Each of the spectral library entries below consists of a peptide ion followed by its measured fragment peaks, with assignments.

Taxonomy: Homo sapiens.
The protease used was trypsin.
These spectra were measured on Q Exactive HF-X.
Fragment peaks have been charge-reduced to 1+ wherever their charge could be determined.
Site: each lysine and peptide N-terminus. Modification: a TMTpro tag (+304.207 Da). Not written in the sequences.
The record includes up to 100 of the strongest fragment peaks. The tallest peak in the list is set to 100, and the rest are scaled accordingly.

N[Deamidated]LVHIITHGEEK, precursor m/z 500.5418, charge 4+
110.072 | 100 [immonium H],
111.056 | 2,
111.069 | 1,
120.081 | 2,
136.076 | 1,
138.066 | 2,
141.066 | 2,
143.118 | 2,
158.092 | 3,
159.077 | 4 [int. GE-28],
166.061 | 2,
167.093 | 2 [int. HG-28],
175.119 | 8,
178.134 | 2,
187.071 | 3 [int. GE],
195.088 | 4 [int. HG],
199.181 | 2 [int. II-28],
211.119 | 2 [int. TH-28],
215.139 | 2 [int. IT],
223.155 | 8 [int. HI-28],
226.164 | 1 [y(1)^2],
227.175 | 1 [int. II],
230.170 | 3,
233.180 | 2,
237.135 | 1 [int. VH],
239.114 | 5 [int. TH],
251.151 | 7 [int. HI],
271.177 | 1,
281.679 | 2 [y(2)-18^2],
287.677 | 2,
288.203 | 20,
296.135 | 2 [int. THG],
305.214 | 5 [whole tag],
323.225 | 3,
324.130 | 2 [int. HGE],
334.187 | 1 [int. ITH-18],
345.224 | 10,
350.219 | 2 [int. LVH],
352.198 | 2 [int. ITH],
364.234 | 3 [int. HII],
388.288 | 2,
403.230 | 1,
420.242 | 29 [b(1)],
425.178 | 1 [int. THGE],
437.287 | 1,
447.272 | 3,
451.320 | 15 [y(1)],
453.173 | 1 [int. HGEE],
465.282 | 2 [int. HIIT],
474.267 | 10,
505.331 | 4 [a(2)],
533.326 | 31 [b(2)],
538.262 | 1,
562.353 | 3 [y(2)-18],
580.363 | 12 [y(2)],
587.351 | 7,
602.341 | 3,
604.400 | 6 [a(3)],
606.290 | 1,
631.391 | 1,
632.395 | 40 [b(3)],
659.362 | 2,
691.396 | 1 [y(3)-18],
709.406 | 4 [y(3)],
741.459 | 4 [a(4)],
742.347 | 1,
748.365 | 1,
748.415 | 1 [y(4)-18],
766.428 | 18 [y(4)],
769.453 | 37 [b(4)],
788.405 | 2,
790.523 | 1,
854.542 | 1 [a(5)],
882.537 | 12 [b(5)],
903.486 | 14 [y(5)],
951.485 | 1,
995.621 | 4 [b(6)],
1004.532 | 5 [y(6)],
1025.403 | 1,
1038.557 | 1,
1070.526 | 3,
1074.581 | 1,
1078.659 | 7 [b(7)-18],
1096.668 | 2 [b(7)],
1117.620 | 4 [y(7)],
1205.733 | 4 [a(8)],
1230.702 | 3 [y(8)],
1233.728 | 2 [b(8)],
1255.578 | 1,
1290.747 | 1 [b(9)],
1312.601 | 3,
1366.757 | 4,
1384.674 | 1
Match probability: 99%

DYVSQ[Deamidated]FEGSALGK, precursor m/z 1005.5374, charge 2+
110.072 | 10,
120.081 | 12 [immonium F],
136.076 | 9 [immonium Y],
138.055 | 12,
144.066 | 3,
168.066 | 5,
169.098 | 3,
173.129 | 2,
173.150 | 3,
174.153 | 4,
175.119 | 18,
179.170 | 6,
187.344 | 3,
189.932 | 2,
204.087 | 6,
222.038 | 3,
230.171 | 52,
232.177 | 10,
233.180 | 21,
233.188 | 3,
277.119 | 4 [int. Q[Deamidated]F],
279.179 | 3,
300.436 | 5,
300.450 | 14,
305.214 | 41 [whole tag],
321.225 | 2,
322.242 | 6,
323.225 | 15,
334.141 | 3 [int. FEG],
345.141 | 3 [int. EGSA],
348.256 | 7,
350.172 | 3 [int. YVS],
376.289 | 4,
388.288 | 12,
398.204 | 2,
404.284 | 5,
406.262 | 3,
418.300 | 4,
420.242 | 100 [b(1)],
434.257 | 3,
439.715 | 2,
440.283 | 4,
451.321 | 60 [y(1)],
507.341 | 3,
508.343 | 81 [y(2)],
555.311 | 18 [a(2)],
564.404 | 3,
583.306 | 66 [b(2)],
614.406 | 3,
621.427 | 41 [y(3)],
635.406 | 5,
654.380 | 21 [a(3)],
661.460 | 3,
663.366 | 3,
682.374 | 63 [b(3)],
692.464 | 24 [y(4)],
695.802 | 5,
751.398 | 4 [b(4)-18],
769.406 | 23 [b(4)],
779.497 | 15 [y(5)],
819.494 | 2 [y(6)-17],
836.518 | 44 [y(6)],
840.456 | 2,
870.453 | 11 [a(5)],
880.440 | 13 [b(5)-18],
898.449 | 56 [b(5)],
933.517 | 3,
947.547 | 4 [y(7)-18],
965.560 | 23 [y(7)],
984.186 | 3,
996.542 | 3 [p-18^2],
1017.524 | 11 [a(6)],
1045.518 | 30 [b(6)],
1112.628 | 23 [y(8)],
1146.567 | 5 [a(7)],
1168.562 | 3,
1173.584 | 3,
1174.562 | 31 [b(7)],
1223.662 | 4 [y(9)-18],
1231.580 | 16 [b(8)],
1241.673 | 10 [y(9)],
1290.619 | 9 [a(9)],
1300.605 | 15 [b(9)-18],
1310.702 | 4 [y(10)-18],
1318.614 | 28 [b(9)],
1328.702 | 28 [y(10)],
1371.641 | 19 [b(10)-18],
1389.656 | 25 [b(10)],
1427.775 | 6 [y(11)],
1434.716 | 4,
1502.736 | 18 [b(11)],
1559.756 | 5 [b(12)],
1590.841 | 8 [y(12)],
1705.848 | 5,
1780.905 | 5,
1831.916 | 3,
1836.938 | 3,
1848.933 | 42,
1853.957 | 59,
2010.067 | 75 [p]
Match probability: 99%

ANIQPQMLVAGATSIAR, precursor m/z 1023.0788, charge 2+
115.087 | 2,
116.071 | 1,
138.055 | 1,
158.092 | 4 [y(1)-17],
173.150 | 2,
175.119 | 24 [y(1)],
179.170 | 1,
208.108 | 1,
226.119 | 8 [int. QP],
228.134 | 1 [int. NI],
229.129 | 3 [y(2)-17],
230.170 | 12,
232.177 | 3,
233.180 | 4,
246.156 | 3 [y(2)],
274.188 | 10,
305.214 | 14 [whole tag],
323.225 | 3,
326.217 | 1,
337.150 | 2,
348.256 | 11 [a(1)],
357.159 | 7 [int. PQM],
359.240 | 2 [y(3)],
376.252 | 27 [b(1)],
388.289 | 2,
389.215 | 3,
390.303 | 4,
393.278 | 1,
418.299 | 9,
420.221 | 5,
434.257 | 2,
442.248 | 1,
446.273 | 4 [y(4)],
451.321 | 5,
462.300 | 5 [a(2)],
468.191 | 2,
470.243 | 6 [int. PQML],
490.295 | 42 [b(2)],
491.275 | 2,
531.383 | 4,
547.319 | 3 [y(5)],
549.285 | 1,
569.312 | 3 [int. PQMLV],
575.385 | 18 [a(3)],
581.276 | 2,
603.380 | 31 [b(3)],
618.356 | 2 [y(6)],
620.406 | 8,
636.316 | 3,
640.348 | 2 [int. PQMLVA],
658.352 | 1 [y(7)-17],
663.401 | 2,
675.378 | 10 [y(7)],
697.370 | 2,
699.473 | 2,
703.443 | 10 [a(4)],
714.411 | 3 [b(4)-17],
730.436 | 2,
731.438 | 54 [b(4)],
735.384 | 2,
746.416 | 13 [y(8)],
768.407 | 2,
845.484 | 11 [y(9)],
913.453 | 2,
956.549 | 9 [b(6)],
958.568 | 10 [y(10)],
963.497 | 3,
991.512 | 1,
1087.590 | 10 [b(7)],
1089.610 | 8 [y(11)],
1200.670 | 8 [b(8)],
1217.666 | 6 [y(12)],
1270.695 | 3,
1279.677 | 1,
1296.711 | 2 [y(13)-18],
1297.698 | 4 [y(13)-17],
1299.741 | 2 [b(9)],
1314.721 | 100 [y(13)],
1320.658 | 1,
1424.769 | 6 [y(14)-18],
1425.754 | 9 [y(14)-17],
1442.779 | 23 [y(14)],
1452.763 | 4,
1555.864 | 10 [y(15)],
1565.853 | 2,
1652.883 | 4 [y(16)-17],
1669.907 | 15 [y(16)],
1740.947 | 5,
1812.984 | 4,
1815.985 | 5,
1839.990 | 2,
1854.994 | 1,
1866.996 | 11,
1871.005 | 13,
1884.015 | 53,
1889.031 | 74,
1913.011 | 4,
1918.019 | 2,
2028.127 | 9,
2045.152 | 44 [p]
Match probability: 99%